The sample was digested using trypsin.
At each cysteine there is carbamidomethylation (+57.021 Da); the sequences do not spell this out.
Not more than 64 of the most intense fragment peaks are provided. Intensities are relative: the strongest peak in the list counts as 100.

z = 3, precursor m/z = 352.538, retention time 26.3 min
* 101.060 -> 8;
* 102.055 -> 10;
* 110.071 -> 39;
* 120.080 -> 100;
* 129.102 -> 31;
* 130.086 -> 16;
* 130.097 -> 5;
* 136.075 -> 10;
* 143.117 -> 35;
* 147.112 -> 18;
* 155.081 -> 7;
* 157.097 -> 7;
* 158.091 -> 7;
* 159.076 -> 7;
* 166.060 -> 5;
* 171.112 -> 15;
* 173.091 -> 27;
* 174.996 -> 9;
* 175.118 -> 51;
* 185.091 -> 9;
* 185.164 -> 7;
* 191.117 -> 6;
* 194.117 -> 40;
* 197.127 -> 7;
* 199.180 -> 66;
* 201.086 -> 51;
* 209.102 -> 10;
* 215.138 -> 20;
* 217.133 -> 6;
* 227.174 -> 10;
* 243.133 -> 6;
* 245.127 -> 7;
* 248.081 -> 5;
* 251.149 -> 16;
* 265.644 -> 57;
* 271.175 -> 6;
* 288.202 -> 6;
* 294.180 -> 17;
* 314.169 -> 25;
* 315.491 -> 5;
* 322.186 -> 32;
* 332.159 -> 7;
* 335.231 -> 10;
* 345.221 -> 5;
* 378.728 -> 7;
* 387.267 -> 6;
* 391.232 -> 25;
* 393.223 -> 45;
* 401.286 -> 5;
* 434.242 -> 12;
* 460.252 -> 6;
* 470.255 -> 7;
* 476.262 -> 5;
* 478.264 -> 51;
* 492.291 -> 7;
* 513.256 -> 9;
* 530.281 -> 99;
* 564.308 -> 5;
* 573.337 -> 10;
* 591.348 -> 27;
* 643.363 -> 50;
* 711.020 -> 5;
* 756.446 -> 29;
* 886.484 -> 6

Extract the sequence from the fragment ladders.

At charge 3+, a precursor m/z of 352.538 gives a neutral mass of 1054.592 Da.

y ions, from the C-terminus, starting at water plus a proton (19.018):
y1 175.118: +156.100 = R
y2 322.186: +147.068 = F
y3 393.223: +71.037 = A
y4 530.281: +137.058 = H
y5 643.363: +113.082 = L/I
y6 756.446: +113.083 = L/I
The last y ion falls 299.15 short of MH+, which corresponds to possibly L/I + W

The steps fix {299.15}LLHAFR, where a mass stands for residues that they leave open. I and L are not distinguished.

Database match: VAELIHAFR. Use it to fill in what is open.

- VAE: calculated 299.148, observed 299.15
The whole peptide comes to 1054.592 Da, against 1054.592 measured.

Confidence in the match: 99%
Peak assignments: 102.06 imm(E); 110.07 imm(H); 120.08 imm(F); 143.12 a2; 158.09 y1-NH3; 171.11 b2; 173.09 int AE-CO; 175.12 y1; 199.18 int LI-CO; 201.09 int AE; 209.10 int HA; 215.14 int EL-CO; 227.17 int LI; 243.13 int EL; 251.15 int IH; 265.64 y4²⁺; 314.17 int AEL; 322.19 y2; 378.73 y6²⁺; 393.22 y3; 434.24 y7-H2O²⁺; 470.26 y8-NH3²⁺; 513.26 y4-NH3; 530.28 y4; 643.36 y5; 756.45 y6